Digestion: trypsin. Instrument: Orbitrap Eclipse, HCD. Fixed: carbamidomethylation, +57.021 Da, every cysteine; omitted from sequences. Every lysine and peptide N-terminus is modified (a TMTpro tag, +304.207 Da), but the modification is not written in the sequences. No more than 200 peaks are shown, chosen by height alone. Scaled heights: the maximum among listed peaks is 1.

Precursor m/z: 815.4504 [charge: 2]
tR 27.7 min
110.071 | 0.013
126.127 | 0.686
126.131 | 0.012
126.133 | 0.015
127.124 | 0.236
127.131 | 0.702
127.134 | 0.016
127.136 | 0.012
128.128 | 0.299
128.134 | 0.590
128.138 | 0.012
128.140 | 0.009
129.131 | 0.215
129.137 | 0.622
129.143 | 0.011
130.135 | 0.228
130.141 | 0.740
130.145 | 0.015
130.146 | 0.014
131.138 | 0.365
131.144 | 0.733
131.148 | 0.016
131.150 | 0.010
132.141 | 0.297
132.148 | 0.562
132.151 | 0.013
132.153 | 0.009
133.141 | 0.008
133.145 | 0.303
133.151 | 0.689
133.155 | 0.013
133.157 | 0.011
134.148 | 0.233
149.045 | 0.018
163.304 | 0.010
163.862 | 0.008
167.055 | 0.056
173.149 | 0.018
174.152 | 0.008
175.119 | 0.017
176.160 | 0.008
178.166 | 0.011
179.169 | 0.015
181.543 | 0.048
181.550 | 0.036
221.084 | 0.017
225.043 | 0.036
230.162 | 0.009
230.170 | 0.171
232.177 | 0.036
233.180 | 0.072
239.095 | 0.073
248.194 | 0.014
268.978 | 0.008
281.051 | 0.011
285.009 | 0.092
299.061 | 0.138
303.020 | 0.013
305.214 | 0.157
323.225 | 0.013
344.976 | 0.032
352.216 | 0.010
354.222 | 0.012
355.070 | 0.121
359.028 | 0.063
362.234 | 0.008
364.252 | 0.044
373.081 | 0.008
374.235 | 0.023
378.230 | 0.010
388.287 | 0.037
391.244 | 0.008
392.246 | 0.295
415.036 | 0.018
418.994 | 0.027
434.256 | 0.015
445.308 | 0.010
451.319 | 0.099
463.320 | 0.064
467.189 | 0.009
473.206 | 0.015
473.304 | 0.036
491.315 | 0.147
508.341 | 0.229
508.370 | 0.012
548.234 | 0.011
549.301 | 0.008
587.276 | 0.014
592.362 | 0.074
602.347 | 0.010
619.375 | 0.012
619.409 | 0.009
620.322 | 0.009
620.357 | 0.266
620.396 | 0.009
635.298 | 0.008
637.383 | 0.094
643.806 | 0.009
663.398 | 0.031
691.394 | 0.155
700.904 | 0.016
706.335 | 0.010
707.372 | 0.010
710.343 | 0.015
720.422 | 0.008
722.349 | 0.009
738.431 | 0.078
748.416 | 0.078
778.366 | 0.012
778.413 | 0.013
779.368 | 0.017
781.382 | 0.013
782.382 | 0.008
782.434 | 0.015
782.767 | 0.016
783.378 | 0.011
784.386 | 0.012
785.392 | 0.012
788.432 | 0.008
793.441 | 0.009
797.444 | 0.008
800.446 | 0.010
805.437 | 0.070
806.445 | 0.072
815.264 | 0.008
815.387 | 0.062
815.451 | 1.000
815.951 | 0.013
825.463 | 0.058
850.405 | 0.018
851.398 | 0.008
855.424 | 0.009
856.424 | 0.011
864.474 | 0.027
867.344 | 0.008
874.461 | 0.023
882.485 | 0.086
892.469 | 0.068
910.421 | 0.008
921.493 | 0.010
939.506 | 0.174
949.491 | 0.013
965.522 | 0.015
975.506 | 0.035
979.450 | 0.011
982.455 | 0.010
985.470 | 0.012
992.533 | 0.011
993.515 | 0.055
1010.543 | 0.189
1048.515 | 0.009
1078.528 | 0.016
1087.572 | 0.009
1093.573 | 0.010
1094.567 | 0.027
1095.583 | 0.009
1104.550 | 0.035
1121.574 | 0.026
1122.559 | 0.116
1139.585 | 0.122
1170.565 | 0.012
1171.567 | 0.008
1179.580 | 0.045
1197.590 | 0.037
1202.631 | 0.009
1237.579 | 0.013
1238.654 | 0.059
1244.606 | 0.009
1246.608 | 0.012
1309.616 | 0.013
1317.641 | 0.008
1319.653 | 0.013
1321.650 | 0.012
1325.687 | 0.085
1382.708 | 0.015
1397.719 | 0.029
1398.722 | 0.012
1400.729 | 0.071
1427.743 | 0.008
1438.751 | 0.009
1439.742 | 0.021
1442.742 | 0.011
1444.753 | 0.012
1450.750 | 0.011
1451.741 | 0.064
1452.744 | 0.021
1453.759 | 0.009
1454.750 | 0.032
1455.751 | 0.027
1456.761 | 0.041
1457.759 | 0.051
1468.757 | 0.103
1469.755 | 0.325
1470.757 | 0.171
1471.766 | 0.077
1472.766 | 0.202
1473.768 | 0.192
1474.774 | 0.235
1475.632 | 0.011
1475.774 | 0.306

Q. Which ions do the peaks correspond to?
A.
y1: 451.319
y2: 508.341
y3: 637.383
y4: 738.431
y5: 825.463
y6: 882.485
y7: 939.506
y8: 1010.543
y9: 1139.585
y10: 1238.654
b1: 392.246
b2: 491.315
b3: 620.357
b4: 691.394
b5: 748.416
b6: 805.437
b7: 892.469
b8: 993.515
b9: 1122.559
b10: 1179.580
y3-H2O: 619.375
y4-H2O: 720.422
y6-H2O: 864.474
y7-H2O: 921.493
y8-H2O: 992.533
y9-H2O: 1121.574
b2-H2O: 473.304
b3-H2O: 602.347
b7-H2O: 874.461
b8-H2O: 975.506
b9-H2O: 1104.550
a1: 364.252
a2: 463.320
a3: 592.362
a4: 663.398
a8: 965.522
a9: 1094.567
precursor-H2O 2+: 806.445
precursor 2+: 815.451
tag ion: 305.214
reporter: 126.127
reporter: 126.131
reporter: 126.133
reporter: 127.124
reporter: 127.131
reporter: 127.134
reporter: 127.136
reporter: 128.128
reporter: 128.134
reporter: 128.138
reporter: 128.140
reporter: 129.131
reporter: 129.137
reporter: 129.143
reporter: 130.135
reporter: 130.141
reporter: 130.145
reporter: 130.146
reporter: 131.138
reporter: 131.144
reporter: 131.148
reporter: 131.150
reporter: 132.141
reporter: 132.148
reporter: 132.151
reporter: 132.153
reporter: 133.141
reporter: 133.145
reporter: 133.151
reporter: 133.155
reporter: 133.157
reporter: 134.148
precursor 2+ M+1: 815.951

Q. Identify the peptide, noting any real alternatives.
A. SVEAGGSTEGK
Conf.: firm, 99%

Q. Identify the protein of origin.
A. Solute carrier family 23 member 2 (Slc23a2, Q9EPR4), residues 12 to 22.

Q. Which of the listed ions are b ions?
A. b1, b2, b3, b4, b5, b6, b7, b8, b9 and b10.

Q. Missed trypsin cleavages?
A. No.

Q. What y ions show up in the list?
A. y1, y2, y3, y4, y5, y6, y7, y8, y9 and y10.